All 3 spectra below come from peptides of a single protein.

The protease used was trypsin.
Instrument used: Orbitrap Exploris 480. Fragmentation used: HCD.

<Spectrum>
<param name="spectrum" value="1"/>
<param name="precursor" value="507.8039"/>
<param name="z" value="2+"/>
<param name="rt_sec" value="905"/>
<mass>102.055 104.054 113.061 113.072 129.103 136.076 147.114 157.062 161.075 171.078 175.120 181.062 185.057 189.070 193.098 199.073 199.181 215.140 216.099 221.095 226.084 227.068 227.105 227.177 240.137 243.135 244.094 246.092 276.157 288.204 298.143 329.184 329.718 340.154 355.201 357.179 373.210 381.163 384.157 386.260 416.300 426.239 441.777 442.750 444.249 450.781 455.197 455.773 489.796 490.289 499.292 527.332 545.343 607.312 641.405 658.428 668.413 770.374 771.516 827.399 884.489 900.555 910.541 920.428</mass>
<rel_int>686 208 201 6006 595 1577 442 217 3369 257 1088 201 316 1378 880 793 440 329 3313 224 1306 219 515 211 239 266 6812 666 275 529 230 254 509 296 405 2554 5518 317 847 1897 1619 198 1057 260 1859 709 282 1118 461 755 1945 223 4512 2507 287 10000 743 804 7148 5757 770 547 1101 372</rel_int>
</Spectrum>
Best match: NEIIEKLR, 0.99
Ions assigned: 102.06 = immonium E | 175.12 = y1 | 199.18 = int. II-CO | 215.14 = int. EI-CO | 216.10 = a2 | 226.08 = b2-H2O | 227.07 = b2-NH3 | 227.18 = int. II | 243.14 = int. EI | 244.09 = b2 | 288.20 = y2 | 329.18 = a3 | 329.72 = y5 2+ | 340.15 = b3-NH3 | 355.20 = b6-H2O 2+ | 357.18 = b3 | 386.26 = y6 2+ | 416.30 = y3 | 441.78 = y7-H2O 2+ | 450.78 = y7 2+ | 499.29 = p-NH3 2+ | 527.33 = y4-H2O | 545.34 = y4 | 641.41 = y5-NH3 | 658.43 = y5 | 771.52 = y6 | 900.56 = y7
Probable co-eluting peptide: GMGYYAPEK (2+, m/z 508.24): 147.11 = y1 | 189.07 = b2 | 246.09 = b3 | 276.16 = y2 | 373.21 = y3 | 444.25 = y4 | 607.31 = y5 | 770.37 = y6 | 827.40 = y7

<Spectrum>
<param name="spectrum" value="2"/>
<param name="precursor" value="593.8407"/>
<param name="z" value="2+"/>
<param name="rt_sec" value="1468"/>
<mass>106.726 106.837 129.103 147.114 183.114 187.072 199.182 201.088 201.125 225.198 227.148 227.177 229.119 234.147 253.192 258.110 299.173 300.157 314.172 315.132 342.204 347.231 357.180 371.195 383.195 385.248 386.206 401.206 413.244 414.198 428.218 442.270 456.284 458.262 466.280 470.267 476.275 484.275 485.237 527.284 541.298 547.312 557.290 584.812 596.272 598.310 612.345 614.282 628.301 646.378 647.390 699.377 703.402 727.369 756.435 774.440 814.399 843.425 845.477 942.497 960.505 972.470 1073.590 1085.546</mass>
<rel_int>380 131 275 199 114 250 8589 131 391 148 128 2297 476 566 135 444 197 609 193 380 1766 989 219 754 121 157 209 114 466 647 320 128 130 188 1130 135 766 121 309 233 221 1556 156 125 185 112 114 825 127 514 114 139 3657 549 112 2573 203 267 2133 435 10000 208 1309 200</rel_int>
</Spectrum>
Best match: IIDAAGVAELSK, 0.99
Ions assigned: 129.10 = y1-H2O | 147.11 = y1 | 183.11 = int. LS-H2O | 187.07 = int. DA | 199.18 = a2 | 201.09 = int. AE | 201.13 = int. LS | 227.18 = b2 | 229.12 = int. ID | 234.15 = y2 | 258.11 = int. DAA | 299.17 = int. AAGV | 300.16 = int. IDA | 314.17 = int. AEL | 315.13 = int. DAAG | 342.20 = b3 | 347.23 = y3 | 357.18 = int. GVAE | 371.20 = int. IDAA | 385.25 = a4 | 401.21 = int. AELS | 413.24 = b4 | 456.28 = a5 | 458.26 = y4-H2O | 476.28 = y4 | 484.28 = b5 | 541.30 = b6 | 547.31 = y5 | 646.38 = y6 | 703.40 = y7 | 756.44 = y8-H2O | 774.44 = y8 | 845.48 = y9 | 942.50 = y10-H2O | 960.51 = y10 | 1073.59 = y11

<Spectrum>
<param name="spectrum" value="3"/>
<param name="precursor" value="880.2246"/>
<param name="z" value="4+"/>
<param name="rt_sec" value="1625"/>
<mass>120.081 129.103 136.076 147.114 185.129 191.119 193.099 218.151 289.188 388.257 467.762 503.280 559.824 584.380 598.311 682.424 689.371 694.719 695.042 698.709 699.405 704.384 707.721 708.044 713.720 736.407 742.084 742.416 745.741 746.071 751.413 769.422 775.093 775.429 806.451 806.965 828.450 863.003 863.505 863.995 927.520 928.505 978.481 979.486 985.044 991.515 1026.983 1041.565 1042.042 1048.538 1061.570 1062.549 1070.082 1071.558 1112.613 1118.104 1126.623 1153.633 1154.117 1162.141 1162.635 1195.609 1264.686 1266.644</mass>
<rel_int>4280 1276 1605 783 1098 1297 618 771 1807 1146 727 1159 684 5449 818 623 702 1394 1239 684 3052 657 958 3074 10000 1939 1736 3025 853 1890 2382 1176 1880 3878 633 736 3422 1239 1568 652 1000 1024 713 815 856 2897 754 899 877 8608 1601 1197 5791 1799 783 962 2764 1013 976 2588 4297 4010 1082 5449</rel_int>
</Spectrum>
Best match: LAVKNGVHDALKDHLIENNGIAFGYEDPVVAAK, 0.99
Ions assigned: 120.08 = immonium F | 129.10 = y1-H2O | 136.08 = immonium Y | 147.11 = y1 | 185.13 = b2 | 218.15 = y2 | 289.19 = y3 | 388.26 = y4 | 467.76 = b9 2+ | 503.28 = b10 2+ | 559.82 = b11 2+ | 584.38 = y6 | 598.31 = y11 2+ | 682.42 = b7 | 694.72 = b19 3+ | 699.41 = y7 | 713.72 = b20 3+ | 751.41 = b21 3+ | 775.09 = b22 3+ | 775.43 = b22 3+ 13C | 806.45 = b15 2+ | 828.45 = y8 | 863.00 = b16 2+ | 863.51 = b16 2+ 13C | 927.52 = b17 2+ | 991.52 = y9 | 1041.57 = b19 2+ | 1048.54 = y10 | 1061.57 = b20-NH3 2+ | 1070.08 = b20 2+ | 1118.10 = b21-NH3 2+ | 1126.62 = b21 2+ | 1153.63 = b22-NH3 2+ | 1162.14 = b22 2+ | 1162.64 = b22 2+ 13C | 1195.61 = y11 | 1266.64 = y12

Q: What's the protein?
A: Large ribosomal subunit protein uL10 (rplJ, A0A4P6HP54, Solidesulfovibrio carbinolicus).

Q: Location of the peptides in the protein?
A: NEIIEKLR (7-14), LAVKNGVHDALKDHLIENNGIAFGYEDPVVAAK (60-92), IIDAAGVAELSK (115-126).

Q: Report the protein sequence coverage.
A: Of the 173 residues in the protein, the peptides cover 53, or 31%.